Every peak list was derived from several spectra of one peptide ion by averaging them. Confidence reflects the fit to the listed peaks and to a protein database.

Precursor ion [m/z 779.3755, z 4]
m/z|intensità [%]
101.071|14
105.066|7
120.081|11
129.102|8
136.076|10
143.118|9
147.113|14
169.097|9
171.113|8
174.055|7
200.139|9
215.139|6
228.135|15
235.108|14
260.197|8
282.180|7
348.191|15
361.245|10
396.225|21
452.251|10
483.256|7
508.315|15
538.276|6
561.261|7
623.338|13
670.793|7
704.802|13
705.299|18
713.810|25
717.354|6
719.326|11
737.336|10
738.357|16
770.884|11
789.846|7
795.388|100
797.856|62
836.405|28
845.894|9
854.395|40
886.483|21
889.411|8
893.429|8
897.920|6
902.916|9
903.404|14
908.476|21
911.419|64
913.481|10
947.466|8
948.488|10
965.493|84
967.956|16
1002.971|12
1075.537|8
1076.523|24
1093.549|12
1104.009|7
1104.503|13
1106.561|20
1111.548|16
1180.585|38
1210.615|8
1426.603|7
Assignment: FDHHSIVGNN(deam)WSPALN(deam)ISQSLGDDFTLK (35%) or FDHHSIVGN(deam)NWSPALN(deam)ISQSLGDDFTLK (30%) or FDHHSIVGN(deam)N(deam)WSPALNISQSLGDDFTLK (20%)
The fragments leave the site open.
Peak identities for the leading candidate:
y7	795.388
b7	836.405
y8	908.476
y20++	1111.548
y6	738.357
y4	508.315
y1	147.113
a2	235.108
imm(Q)	101.071
y5	623.338
b10-H2O	1104.503
b6-H2O	719.326
imm(F)	120.081
b6	737.336
y3	361.245
y1-H2O	129.102
b8	893.429
y2	260.197
y11	1210.615
b20++	1104.009
internal PAL	282.180

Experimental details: Material from Escherichia coli was analysed. Which fragmentation method? HCD.